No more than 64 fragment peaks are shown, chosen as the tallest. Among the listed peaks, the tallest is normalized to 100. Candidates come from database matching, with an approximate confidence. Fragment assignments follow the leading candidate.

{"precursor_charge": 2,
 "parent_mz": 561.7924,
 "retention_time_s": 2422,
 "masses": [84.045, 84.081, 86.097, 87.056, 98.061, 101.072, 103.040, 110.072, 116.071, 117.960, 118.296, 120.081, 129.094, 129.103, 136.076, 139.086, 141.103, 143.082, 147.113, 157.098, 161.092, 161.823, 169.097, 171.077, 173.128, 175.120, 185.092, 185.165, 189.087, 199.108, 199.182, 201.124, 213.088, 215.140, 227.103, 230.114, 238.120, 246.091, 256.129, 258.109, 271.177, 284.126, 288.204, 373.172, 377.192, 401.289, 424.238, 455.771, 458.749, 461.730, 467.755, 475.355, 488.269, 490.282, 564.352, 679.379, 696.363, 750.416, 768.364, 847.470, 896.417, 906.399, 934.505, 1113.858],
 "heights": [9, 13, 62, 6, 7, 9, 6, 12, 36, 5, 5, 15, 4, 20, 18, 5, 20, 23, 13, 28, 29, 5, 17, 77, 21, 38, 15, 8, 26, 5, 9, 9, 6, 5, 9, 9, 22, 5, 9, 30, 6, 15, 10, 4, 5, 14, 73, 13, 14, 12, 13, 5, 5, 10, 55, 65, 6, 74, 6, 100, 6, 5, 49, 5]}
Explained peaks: [(175.120, "y1 +R"), (288.204, "y2 +I"), (401.289, "y3 +L"), (564.352, "y4 +Y"), (679.379, "y5 +D"), (750.416, "y6 +A"), (847.470, "y7 +P"), (424.238, "y7^2"), (934.505, "y8 +S"), (467.755, "y8^2"), (189.087, "b2 +ST"), (373.172, "b4 +SP"), (271.177, "y2-NH3"), (458.749, "y8-H2O^2"), (171.077, "b2-H2O"), (258.109, "b3-H2O"), (161.092, "a2"), (141.103, "internal PA-CO"), (157.098, "internal SP-CO"), (169.097, "internal PA"), (185.092, "internal SP"), (238.120, "internal SPA-H2O"), (256.129, "internal SPA"), (284.126, "internal PAD"), (86.097, "imm. L/I"), (136.076, "imm. Y")]
Assignment: STSPADYLIR
Confidence: confident
PTMs: none
Chemical formula: C49H79N13O17
Precursor error: -1.3 ppm
Share of listed intensity explained: 71%
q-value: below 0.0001
From protein: 2'-phosphotransferase (FUG_LOCUS245012, A0A4E9ECV8)
Protein's organism: Gibberella zeae
Order taken from the database: S1-T2

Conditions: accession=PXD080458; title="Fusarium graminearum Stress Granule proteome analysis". The sample was sourced from Fusarium graminearum. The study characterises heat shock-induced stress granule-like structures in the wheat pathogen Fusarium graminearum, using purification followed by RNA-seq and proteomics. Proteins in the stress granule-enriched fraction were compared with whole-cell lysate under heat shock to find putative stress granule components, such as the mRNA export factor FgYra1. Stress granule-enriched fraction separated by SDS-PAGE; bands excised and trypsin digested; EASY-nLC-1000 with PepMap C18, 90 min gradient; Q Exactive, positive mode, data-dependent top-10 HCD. Sample conditions: extract: stress granule-enriched fraction. Proteins were proteolysed with trypsin. Measured on Q Exactive.